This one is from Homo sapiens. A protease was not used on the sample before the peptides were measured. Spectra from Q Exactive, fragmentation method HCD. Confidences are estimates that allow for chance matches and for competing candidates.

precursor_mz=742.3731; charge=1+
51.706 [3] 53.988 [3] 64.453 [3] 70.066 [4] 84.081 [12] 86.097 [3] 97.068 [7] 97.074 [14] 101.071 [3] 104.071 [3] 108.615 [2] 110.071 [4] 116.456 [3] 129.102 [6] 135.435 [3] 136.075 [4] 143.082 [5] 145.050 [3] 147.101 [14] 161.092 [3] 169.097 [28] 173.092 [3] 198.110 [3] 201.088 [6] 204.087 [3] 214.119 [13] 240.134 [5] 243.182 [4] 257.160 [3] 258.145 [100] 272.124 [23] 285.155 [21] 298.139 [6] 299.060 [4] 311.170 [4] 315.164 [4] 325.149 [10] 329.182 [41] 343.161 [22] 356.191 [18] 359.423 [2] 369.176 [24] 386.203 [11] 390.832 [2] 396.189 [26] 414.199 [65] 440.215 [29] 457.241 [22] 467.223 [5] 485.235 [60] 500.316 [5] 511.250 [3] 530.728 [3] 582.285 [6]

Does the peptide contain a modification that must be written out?
Modifications to report: none.

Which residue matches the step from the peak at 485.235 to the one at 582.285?
The gap is 97.050, which matches proline (P), residue mass 97.053.

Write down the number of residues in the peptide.
The peptide has 9 residues.

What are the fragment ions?
70.066,imm P
143.082,y2-H2O
161.092,y2
169.097,AP internal
173.092,a2
201.088,b2
214.119,AAA internal
240.134,y3-H2O
258.145,y3
272.124,b3
285.155,AAAA internal
311.170,y4-H2O
315.164,a4
325.149,b4-H2O
329.182,y4
343.161,b4
386.203,a5
396.189,b5-H2O
414.199,b5
457.241,a6
467.223,b6-H2O
485.235,b6
582.285,b7

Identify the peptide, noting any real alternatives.
AEAAAAPAA
Probability correct: 99%

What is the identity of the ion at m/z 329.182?
m/z 329.182 is identified as y4, representing the last 4 residues (APAA), charge 1+.

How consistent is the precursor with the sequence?
The calculated m/z comes out at 742.3730, for an error of +0.1 ppm.